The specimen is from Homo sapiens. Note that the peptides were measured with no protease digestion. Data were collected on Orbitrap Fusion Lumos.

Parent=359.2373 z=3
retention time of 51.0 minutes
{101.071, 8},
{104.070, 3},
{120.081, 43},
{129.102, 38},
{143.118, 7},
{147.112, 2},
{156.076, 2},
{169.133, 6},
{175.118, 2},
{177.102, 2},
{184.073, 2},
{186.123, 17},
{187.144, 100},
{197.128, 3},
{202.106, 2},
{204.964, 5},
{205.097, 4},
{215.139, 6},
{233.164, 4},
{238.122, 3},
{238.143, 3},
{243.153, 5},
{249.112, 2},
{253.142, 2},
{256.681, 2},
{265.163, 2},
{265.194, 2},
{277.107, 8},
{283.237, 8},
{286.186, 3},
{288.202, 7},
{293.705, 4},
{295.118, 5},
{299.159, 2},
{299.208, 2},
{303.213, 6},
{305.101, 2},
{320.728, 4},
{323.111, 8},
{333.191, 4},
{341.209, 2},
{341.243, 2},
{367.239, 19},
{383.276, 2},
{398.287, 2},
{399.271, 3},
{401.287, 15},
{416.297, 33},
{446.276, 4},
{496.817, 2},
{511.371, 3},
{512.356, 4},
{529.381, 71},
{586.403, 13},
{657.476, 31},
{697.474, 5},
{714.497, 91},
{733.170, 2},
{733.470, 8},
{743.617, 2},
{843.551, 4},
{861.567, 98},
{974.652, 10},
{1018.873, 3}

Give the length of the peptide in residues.
It has 9 residues.

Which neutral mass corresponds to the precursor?
Take the m/z, subtract 1.00728, multiply what remains by 3, and you get 1074.690 Da.

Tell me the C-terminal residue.
Lysine (K)

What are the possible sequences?
TIFGKIIRK
Reliability: secure

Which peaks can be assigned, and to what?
{"120.081": "imm F", "129.102": "y1-18", "147.112": "y1", "177.102": "int. FG-28", "186.123": "int. GK", "187.144": "a2", "197.128": "b2-18", "205.097": "int. FG", "215.139": "b2", "256.681": "y4-17^2+", "265.163": "b5-18^2+", "265.194": "y4^2+", "286.186": "y2-17", "299.208": "int. GKI", "303.213": "y2", "320.728": "y5-17^2+", "333.191": "int. FGK", "383.276": "int. IIR", "398.287": "y3-18", "399.271": "y3-17", "416.297": "y3", "446.276": "int. IFGK", "511.371": "y4-18", "512.356": "y4-17", "529.381": "y4", "657.476": "y5", "697.474": "y6-17", "714.497": "y6", "861.567": "y7", "974.652": "y8"}

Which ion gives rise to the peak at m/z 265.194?
The peak at m/z 265.194 is y4^2+: the last 4 residues (IIRK), charge 2+.

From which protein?
Adenosine 5'-monophosphoramidase HINT1 (HINT1, P49773), residues 17 to 25.

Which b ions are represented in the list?
b2.

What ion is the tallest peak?
m/z 187.144 is labelled a2, which refers to the first 2 residues (TI), charge 1+, minus CO.